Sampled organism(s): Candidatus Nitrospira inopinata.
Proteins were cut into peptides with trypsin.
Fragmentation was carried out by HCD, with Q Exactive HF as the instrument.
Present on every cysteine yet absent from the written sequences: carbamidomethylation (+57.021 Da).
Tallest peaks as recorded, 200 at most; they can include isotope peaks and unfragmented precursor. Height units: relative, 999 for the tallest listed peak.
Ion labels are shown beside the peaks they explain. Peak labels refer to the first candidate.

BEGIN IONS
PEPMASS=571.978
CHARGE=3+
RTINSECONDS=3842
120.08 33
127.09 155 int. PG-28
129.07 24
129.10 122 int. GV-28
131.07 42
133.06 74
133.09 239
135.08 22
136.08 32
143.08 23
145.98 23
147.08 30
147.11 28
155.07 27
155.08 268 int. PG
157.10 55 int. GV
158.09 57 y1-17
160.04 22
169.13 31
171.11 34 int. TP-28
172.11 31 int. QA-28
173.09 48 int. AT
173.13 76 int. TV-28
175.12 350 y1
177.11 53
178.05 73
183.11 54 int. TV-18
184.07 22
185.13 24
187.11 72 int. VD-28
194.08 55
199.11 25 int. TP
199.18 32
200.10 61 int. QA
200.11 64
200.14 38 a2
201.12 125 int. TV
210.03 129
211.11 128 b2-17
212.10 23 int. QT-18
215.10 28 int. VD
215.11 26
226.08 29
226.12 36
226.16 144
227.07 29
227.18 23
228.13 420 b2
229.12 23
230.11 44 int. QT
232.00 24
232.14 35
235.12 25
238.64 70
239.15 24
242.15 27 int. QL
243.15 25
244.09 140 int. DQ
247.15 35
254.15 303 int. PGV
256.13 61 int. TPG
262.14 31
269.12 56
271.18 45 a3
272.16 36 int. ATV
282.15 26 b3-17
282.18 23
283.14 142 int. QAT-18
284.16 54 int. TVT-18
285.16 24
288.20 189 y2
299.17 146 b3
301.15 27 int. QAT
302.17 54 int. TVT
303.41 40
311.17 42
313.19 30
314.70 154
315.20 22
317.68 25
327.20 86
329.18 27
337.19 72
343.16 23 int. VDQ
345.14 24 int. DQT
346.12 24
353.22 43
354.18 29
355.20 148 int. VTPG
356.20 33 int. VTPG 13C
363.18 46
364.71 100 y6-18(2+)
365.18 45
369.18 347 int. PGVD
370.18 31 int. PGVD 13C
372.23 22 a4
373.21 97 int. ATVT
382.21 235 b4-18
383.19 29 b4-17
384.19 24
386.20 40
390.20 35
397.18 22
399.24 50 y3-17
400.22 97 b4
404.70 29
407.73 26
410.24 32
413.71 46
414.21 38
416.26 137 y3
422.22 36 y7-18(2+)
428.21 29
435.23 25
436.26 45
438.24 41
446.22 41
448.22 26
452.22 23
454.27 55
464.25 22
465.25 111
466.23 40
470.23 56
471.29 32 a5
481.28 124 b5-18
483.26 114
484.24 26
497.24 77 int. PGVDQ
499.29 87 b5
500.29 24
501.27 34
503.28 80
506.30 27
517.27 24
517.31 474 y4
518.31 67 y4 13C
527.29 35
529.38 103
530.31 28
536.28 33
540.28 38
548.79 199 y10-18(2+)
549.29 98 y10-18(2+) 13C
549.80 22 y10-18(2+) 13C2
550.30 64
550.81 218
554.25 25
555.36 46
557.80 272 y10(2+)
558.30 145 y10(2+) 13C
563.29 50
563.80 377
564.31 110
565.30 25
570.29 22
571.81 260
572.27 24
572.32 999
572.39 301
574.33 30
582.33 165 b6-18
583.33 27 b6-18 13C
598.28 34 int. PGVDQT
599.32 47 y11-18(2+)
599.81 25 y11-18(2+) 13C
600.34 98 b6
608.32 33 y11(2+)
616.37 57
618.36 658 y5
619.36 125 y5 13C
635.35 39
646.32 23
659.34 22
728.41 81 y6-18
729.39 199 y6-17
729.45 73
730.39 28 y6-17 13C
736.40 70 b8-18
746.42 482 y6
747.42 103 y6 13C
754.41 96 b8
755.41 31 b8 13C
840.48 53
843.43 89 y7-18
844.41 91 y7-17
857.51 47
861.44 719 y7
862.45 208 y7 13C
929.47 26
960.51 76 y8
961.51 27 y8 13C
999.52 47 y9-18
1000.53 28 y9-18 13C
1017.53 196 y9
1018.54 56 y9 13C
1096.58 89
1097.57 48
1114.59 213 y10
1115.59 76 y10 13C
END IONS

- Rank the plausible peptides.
  * VQATVTPGVDQTTQLR (prob. 99%)